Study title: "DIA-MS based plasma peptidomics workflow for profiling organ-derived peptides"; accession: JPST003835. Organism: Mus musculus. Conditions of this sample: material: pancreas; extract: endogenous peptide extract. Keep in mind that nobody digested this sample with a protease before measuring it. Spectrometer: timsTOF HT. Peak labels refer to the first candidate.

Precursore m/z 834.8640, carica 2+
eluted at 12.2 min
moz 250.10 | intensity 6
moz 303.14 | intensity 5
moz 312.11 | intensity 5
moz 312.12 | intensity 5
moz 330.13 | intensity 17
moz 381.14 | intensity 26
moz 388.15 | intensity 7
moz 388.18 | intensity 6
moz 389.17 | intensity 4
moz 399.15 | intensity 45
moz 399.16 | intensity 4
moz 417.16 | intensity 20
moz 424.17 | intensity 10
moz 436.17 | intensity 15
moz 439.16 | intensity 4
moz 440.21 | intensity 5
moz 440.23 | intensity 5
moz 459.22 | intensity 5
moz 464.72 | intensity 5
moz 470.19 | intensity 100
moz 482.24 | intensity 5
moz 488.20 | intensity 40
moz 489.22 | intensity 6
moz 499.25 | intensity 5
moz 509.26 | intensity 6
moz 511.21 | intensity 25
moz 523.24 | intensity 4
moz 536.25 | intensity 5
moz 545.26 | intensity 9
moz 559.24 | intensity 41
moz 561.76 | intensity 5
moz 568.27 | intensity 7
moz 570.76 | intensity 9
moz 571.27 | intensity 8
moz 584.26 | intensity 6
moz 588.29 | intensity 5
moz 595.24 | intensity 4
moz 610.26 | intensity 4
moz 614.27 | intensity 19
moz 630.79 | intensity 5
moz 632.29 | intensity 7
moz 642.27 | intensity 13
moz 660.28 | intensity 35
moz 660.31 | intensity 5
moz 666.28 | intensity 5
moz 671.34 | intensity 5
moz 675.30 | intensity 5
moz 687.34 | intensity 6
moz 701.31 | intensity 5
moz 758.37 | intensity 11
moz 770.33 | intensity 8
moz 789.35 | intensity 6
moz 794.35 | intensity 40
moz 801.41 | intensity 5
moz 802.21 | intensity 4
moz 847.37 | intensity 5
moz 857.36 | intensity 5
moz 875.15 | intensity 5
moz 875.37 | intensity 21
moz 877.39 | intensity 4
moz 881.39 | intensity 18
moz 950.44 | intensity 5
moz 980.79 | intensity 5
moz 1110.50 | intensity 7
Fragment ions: 470.19 b5-18, 399.15 b4-18, 559.24 b6, 794.35 y9, 488.20 b5, 660.28 b7, 511.21 y6, 875.37 b9, 417.16 b4, 881.39 y10, 330.13 b3, 642.27 b7-18, 424.17 y5, 545.26 int(PSVSSS), 770.33 b8-18, 1110.50 y12, 632.29 a7, 857.36 b9-18, 312.12 b3-18, 610.26 y7
Proposed sequence: (ac)-AESSAATQSPSVSSSSSG (firm)
PTMs: acetylation on the N-terminus
Chemical formula: C64H105N19O33
Calculated mass: 1667.7122 Da
Precursor mass error: +0.7 ppm
Source protein: Reticulon-3 (Rtn3, Q9ES97)
Protein positions: 2-19
Precursor neutral mass: 1667.713 Da
Order not fixed by the main ion series: A1-S3, P10-S11, S14-G18